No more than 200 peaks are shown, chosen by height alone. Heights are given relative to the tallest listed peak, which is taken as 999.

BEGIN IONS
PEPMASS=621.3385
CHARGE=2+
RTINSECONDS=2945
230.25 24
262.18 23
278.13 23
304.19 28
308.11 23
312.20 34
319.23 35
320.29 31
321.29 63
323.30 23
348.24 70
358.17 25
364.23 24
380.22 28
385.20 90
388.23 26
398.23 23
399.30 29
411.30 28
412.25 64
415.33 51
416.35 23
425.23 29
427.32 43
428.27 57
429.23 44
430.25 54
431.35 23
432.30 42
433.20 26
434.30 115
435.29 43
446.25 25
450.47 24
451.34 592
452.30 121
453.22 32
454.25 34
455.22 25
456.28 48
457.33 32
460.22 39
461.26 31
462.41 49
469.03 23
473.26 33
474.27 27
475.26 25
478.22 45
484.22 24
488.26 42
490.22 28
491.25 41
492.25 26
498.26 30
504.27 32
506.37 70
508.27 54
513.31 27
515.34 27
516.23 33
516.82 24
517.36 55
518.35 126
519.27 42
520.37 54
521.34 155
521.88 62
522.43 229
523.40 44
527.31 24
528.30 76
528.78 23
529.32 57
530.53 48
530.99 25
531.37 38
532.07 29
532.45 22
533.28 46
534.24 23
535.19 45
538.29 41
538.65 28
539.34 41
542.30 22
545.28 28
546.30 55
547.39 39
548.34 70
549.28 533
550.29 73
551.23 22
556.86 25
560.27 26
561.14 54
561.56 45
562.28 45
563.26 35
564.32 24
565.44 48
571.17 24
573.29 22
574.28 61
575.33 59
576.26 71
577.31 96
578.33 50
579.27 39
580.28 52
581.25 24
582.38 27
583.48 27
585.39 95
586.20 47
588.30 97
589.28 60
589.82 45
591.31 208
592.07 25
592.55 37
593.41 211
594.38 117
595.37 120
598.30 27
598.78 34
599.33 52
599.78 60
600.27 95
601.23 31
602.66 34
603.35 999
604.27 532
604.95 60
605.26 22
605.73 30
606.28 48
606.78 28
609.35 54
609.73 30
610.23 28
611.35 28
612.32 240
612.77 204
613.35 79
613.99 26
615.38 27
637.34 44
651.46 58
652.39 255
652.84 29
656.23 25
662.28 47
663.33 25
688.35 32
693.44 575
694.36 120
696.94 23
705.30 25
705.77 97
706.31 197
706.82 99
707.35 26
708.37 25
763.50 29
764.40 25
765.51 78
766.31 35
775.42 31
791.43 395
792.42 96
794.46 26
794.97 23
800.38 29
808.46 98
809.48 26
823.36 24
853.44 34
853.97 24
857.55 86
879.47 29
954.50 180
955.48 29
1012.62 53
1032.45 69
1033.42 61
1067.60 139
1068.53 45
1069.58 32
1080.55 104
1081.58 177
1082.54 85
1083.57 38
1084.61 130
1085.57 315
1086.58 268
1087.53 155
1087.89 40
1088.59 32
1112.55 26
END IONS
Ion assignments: y3 +YIR at 451.34, y5 +IE at 693.44, y6 +D at 808.46, b1 +[TMTpro]-E at 434.30, b2 +D at 549.28, b4 +IE at 791.43, b5 +Y at 954.50, b6 +I at 1067.60, a2 at 521.34, parent-H2O 2+ at 612.32, b1 iso1 at 435.29, y3 iso1 at 452.30, b2 iso1 at 550.29, y5 iso1 at 694.36, b4 iso1 at 792.42, y6 iso1 at 809.48, b5 iso1 at 955.48, b6 iso1 at 1068.53
Candidate: [TMTpro]-EDIEYIR [0.98]
Chemical formula: C49[13C]7H89N11[15N]2O18
Calculated mass: 1240.6624 Da
Mass error: +0.0 ppm
Bonds covered: 5 of 6
Observed mass: 1240.662 Da
Residues the ladder does not order: I3-E4

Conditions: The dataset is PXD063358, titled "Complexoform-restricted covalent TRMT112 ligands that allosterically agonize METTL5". organism=Homo sapiens. Chemical proteomic (activity-based protein profiling) study of bicyclopyrrolidine acrylamide stereoprobes to find proteins they engage stereoselectively in human cancer cells, leading to a TRMT112 ligand that acts only in the METTL5 complex. These runs are fractions of one TMT multiplex from protein-directed ABPP in Ramos cells pretreated with non-alkyne competitors or DMSO and then with stereomatched alkyne probes. The sample: strain: Ramos; material: cells; extract: streptavidin enrichment of probe-labelled proteins (protein-directed ABPP); method: TMT multiplex, MS3, Orbitrap; multiplexed conditions: DMSO or competitors FWG-1A, FWG-1B, FWG-2A, FWG-2B (50 µM, 3 h) followed by alkyne probes FWG-3A, FWG-3B, FWG-4A, FWG-4B (10 µM, 1 h); fraction: 03. Digestion enzyme: trypsin. Fragmentation: CID. Fragments were measured at unit resolution, so match them within 0.5 m/z.